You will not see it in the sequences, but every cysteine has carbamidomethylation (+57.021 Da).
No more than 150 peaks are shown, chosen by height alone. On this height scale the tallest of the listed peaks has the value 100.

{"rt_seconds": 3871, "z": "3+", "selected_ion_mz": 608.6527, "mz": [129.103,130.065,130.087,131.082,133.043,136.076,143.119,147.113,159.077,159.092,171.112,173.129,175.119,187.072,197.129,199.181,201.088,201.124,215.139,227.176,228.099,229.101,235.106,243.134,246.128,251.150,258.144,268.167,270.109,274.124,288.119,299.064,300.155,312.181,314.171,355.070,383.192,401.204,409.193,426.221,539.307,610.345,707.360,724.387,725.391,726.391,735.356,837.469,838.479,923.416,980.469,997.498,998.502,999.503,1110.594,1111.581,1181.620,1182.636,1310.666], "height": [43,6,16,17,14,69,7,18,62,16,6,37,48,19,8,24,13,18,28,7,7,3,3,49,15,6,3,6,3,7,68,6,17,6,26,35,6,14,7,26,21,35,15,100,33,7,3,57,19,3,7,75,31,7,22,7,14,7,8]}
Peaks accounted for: 175.12 (y1); 312.18 (y2); 426.22 (y3); 539.31 (y4); 610.35 (y5); 724.39 (y6); 837.47 (y7); 997.50 (y8); 1110.59 (y9); 1181.62 (y10); 1310.67 (y11); 159.08 (b2); 288.12 (b3); 401.20 (b4); 409.19 (y3-17); 707.36 (y6-17); 980.47 (y8-17); 270.11 (b3-18); 383.19 (b4-18); 131.08 (a2); 187.07 (GE internal); 199.18 (LI-28 internal); 201.09 (EA internal); 215.14 (EL-28 internal); 227.18 (LI internal); 243.13 (EL internal); 246.13 (LC-28 internal); 274.12 (LC internal); 300.16 (GEL internal); 314.17 (IEA internal); 133.04 (imm. C(cam)); 725.39 (y6 iso1); 726.39 (y6 iso2); 838.48 (y7 iso1); 998.50 (y8 iso1); 999.50 (y8 iso2)
Likeliest peptide: TGELIEALCINAINHR - near certain
Mods: only the fixed ones; Molecular formula: C77H130N24O25S; Calculated monoisotopic mass: 1822.9360 Da; Intensity explained: 74%; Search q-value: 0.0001; Measured neutral mass: 1822.936 Da

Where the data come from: Source organism: Arabidopsis thaliana. Experimental condition: strain: Col-0; material: roots; treatment: naphthyl acetic acid; dose: 5 µM; time: 3 days after treatment (17 days growth); medium: 0.3x Murashige and Skoog, 1% sucrose, liquid; extract: anti-GFP co-immunoprecipitation of crosslinked microsomes. Proteins were proteolysed with trypsin. Recorded on Q Exactive.